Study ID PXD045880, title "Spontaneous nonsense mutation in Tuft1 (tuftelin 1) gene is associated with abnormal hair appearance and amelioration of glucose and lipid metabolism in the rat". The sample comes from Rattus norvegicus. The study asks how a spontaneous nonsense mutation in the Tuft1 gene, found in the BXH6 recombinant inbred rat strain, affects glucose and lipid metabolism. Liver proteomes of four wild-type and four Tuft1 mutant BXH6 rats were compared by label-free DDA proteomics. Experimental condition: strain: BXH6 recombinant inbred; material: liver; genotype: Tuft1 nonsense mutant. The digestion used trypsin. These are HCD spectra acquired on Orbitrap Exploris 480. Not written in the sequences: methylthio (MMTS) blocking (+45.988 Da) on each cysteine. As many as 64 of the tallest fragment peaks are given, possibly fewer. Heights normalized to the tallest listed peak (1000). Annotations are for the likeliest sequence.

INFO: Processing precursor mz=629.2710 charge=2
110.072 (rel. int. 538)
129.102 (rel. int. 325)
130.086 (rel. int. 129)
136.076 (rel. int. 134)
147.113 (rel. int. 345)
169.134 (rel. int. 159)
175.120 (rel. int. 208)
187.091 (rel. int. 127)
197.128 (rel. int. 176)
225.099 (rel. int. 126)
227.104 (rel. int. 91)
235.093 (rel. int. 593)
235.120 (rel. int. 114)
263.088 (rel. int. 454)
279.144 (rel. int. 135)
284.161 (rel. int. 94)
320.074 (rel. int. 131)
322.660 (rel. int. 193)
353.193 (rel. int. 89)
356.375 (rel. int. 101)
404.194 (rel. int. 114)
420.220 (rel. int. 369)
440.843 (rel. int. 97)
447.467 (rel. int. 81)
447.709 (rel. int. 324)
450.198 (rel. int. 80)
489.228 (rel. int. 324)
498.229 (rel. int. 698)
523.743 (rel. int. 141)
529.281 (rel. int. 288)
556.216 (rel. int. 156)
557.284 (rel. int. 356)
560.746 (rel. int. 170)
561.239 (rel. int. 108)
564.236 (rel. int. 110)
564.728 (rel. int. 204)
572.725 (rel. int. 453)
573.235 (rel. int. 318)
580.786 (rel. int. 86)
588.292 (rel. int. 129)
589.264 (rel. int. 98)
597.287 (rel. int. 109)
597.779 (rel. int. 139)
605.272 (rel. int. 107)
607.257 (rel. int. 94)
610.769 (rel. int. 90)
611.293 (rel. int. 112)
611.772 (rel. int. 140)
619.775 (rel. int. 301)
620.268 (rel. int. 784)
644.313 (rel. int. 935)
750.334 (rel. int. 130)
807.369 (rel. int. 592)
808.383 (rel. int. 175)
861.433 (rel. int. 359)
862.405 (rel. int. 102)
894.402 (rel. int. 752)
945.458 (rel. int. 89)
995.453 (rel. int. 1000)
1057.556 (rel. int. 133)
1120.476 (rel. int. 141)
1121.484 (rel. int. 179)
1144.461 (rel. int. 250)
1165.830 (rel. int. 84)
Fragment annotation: 995.453 [y(9)+]; 644.313 [y(6)+]; 620.268 [precursor-H2O++]; 894.402 [y(8)+]; 498.229 [y(9)++]; 235.093 [a(2)+]; 807.369 [y(7)+]; 110.072 [Imm-H]; 263.088 [b(2)+]; 572.725 [y(10)++]; 420.220 [y(4)+]; 557.284 [y(5)+]; 489.228 [y(9)-H2O++]; 447.709 [y(8)++]; 1144.461 [y(10)+]; 175.120 [y(1)+]; 322.660 [y(6)++]; 279.144 [y(5)++]; 136.076 [Imm-Y]; 225.099 [int. SH]; 404.194 [y(7)++]
Best match: LCTSYSHSSAR
Conf.: 0.99
Mods: only the fixed ones
Calculated mass: 1256.5278 Da
Bonds covered: 8 of 10
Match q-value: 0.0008
Protein: Golgi SNAP receptor complex member 1 (Gosr1, Q62931)
Residues: 33-43
Organism: Rattus norvegicus
Order not shown by the fragments: S8-A10